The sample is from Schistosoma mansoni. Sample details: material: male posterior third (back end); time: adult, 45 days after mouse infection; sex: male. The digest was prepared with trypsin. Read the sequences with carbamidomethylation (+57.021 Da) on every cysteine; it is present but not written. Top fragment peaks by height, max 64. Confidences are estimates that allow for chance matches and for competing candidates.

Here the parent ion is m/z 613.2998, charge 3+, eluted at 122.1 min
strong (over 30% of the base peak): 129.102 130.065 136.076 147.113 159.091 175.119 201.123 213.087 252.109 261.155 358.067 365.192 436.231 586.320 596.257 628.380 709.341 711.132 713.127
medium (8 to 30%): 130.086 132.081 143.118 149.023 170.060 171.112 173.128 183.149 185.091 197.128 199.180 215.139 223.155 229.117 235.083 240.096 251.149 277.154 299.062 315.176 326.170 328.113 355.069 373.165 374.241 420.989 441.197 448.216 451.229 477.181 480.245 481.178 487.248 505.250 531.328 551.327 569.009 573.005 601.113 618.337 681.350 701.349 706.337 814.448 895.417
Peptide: NHLACIWEIDPDINK
Match probability: 0.99
Mods: only the fixed ones
Molecular formula: C81H124N22O25S
Error: -2.9 ppm
Cleavages seen: 11 of 14
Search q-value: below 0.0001
From protein: Succinate dehydrogenase [ubiquinone] iron-sulfur subunit, mitochondrial (A0A5K4EI03)
Location: 71-85
Order not fixed by the main ion series: N1-H2, E8-I9, P11-D12
Interpreted peaks: {"y1-H2O+": 129.102, "y1-NH3+": 130.086, "y1+": 147.113, "imm(W)": 159.091, "b2-NH3+": 235.083, "b2+": 252.109, "y2+": 261.155, "int(IDP)": 326.170, "int(DPD)": 328.113, "b3+": 365.192, "y3+": 374.241, "b4+": 436.231, "int(IDPD)": 441.197, "b7++": 448.216, "y5+": 586.320, "b5+": 596.257, "a6+": 681.350, "y6+": 701.349, "b6+": 709.341, "b7+": 895.417}